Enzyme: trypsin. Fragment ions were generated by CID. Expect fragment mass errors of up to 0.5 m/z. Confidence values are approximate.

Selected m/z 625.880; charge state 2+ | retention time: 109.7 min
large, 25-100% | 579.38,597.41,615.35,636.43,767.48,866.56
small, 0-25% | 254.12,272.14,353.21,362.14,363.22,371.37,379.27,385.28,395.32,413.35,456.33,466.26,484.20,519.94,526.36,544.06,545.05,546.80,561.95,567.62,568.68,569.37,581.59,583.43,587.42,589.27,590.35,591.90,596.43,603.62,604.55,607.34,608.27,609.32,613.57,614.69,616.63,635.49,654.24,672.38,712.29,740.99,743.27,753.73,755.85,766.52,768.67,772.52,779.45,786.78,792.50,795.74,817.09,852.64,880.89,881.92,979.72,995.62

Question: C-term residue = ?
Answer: It is arginine (R).

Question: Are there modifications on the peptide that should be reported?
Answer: Yes, the peptide bears a heavy SILAC label on R12.

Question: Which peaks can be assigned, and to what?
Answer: y5 (579.38), y6 (636.43), y7 (767.48), y8 (866.56), y9 (979.72), b3 (272.14), b4 (385.28), b5 (484.20), b6 (615.35), b7 (672.38), b10 (995.62), b3-H2O (254.12), b5-H2O (466.26), b6-H2O (597.41), a5 (456.33), a6 (587.42), y7 M+1 (768.67)

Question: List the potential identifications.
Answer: ASILVMGPLLAR(+10.01)
Assignment confidence: 99%

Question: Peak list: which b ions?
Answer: b3, b4, b5, b6, b7 and b10.

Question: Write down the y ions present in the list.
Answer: y5, y6, y7, y8 and y9.

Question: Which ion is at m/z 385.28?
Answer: You are looking at b4 at m/z 385.28, which corresponds to the first 4 residues (ASIL), charge 1+.

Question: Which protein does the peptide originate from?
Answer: UDP-N-acetylglucosamine 1-carboxyvinyltransferase 1 (murA1, Q931H5), residues 96 to 107.